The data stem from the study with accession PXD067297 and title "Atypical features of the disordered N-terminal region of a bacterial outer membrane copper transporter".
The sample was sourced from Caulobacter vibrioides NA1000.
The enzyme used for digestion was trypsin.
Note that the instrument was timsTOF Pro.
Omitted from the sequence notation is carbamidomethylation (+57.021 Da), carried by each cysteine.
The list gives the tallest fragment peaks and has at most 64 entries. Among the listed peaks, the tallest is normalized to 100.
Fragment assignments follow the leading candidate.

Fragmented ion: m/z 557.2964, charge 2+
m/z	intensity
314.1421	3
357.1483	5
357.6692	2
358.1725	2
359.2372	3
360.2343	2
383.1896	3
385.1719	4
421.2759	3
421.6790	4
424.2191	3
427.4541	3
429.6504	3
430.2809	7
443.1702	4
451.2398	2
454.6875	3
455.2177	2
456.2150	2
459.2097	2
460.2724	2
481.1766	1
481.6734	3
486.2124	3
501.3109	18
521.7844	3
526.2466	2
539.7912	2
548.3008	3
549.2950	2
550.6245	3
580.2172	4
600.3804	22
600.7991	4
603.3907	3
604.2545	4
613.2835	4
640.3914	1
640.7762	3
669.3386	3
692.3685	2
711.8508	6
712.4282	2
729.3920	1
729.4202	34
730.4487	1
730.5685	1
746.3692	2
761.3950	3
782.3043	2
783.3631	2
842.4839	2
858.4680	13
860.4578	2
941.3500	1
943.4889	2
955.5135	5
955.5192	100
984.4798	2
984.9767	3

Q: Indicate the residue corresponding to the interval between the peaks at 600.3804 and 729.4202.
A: With a residue mass of 129.0426, glutamate (E) matches the gap of 129.0398.

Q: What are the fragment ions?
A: 359.2372 [y3 +ALR]; 430.2809 [y4 +A]; 501.3109 [y5 +A]; 600.3804 [y6 +V]; 729.4202 [y7 +E]; 858.4680 [y8 +E]; 955.5192 [y9 +P]; 521.7844 [y10++ +S]; 385.1719 [b4]; 613.2835 [b6 +EV]; 548.3008 [p-H2O++]; 526.2466 [int. PEEVA]

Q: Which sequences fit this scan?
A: ASPEEVAAALR
Estimated confidence: 0.99
Also possible: -